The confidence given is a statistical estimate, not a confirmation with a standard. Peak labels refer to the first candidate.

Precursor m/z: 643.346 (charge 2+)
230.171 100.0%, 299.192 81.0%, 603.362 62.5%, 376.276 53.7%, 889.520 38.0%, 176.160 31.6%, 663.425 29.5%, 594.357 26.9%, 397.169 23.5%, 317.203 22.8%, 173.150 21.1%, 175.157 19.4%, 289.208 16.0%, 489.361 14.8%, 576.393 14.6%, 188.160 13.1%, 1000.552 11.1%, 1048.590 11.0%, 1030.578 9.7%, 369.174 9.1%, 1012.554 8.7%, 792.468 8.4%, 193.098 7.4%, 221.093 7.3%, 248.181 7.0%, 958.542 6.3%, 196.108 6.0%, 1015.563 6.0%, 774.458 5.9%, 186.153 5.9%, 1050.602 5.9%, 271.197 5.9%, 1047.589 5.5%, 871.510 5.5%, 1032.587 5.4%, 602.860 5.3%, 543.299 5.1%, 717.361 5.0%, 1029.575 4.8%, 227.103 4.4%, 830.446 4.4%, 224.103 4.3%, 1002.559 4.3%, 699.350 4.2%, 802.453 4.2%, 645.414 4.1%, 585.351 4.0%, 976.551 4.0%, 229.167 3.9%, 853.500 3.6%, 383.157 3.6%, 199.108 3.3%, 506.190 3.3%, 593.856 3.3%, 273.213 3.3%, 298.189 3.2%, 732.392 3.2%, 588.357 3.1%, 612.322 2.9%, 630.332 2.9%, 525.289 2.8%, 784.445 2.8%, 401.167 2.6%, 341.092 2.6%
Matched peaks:
ion	m/z
tag ion	230.17
y1	376.28
y6	889.52
y4	663.43
prec-H3PO4^2+	594.36
b1	397.17
y2	489.36
y3	576.39
a1	369.17
y5	792.47
y5-H2O	774.46
y6-H2O	871.51
b5-H3PO4	699.35
y4-H2O	645.41
b4-H3PO4	612.32
b3-H3PO4	525.29
internal-PESS	401.17
Sequence: [TMT6plex]-S[Phospho]PESSIK[TMT6plex]
ID confidence: weak, 50%
Next best: [TMT6plex]-S[Phospho]PESSLK[TMT6plex], weak, 50%

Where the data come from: Taxon: Mus musculus. Recorded for this sample: material: cultured cortical neurons; time: 14-15 days in vitro; medium: Basal Medium Eagle with B-27, FBS, glucose, L-glutamine; extract: phosphopeptide enrichment; mixed conditions: control vector (channels 126-128C) and Slk knockdown shRNA (channels 129N-131). Proteins were subjected to digestion with trypsin. Tandem mass spectra were obtained on Q Exactive by means of HCD fragmentation.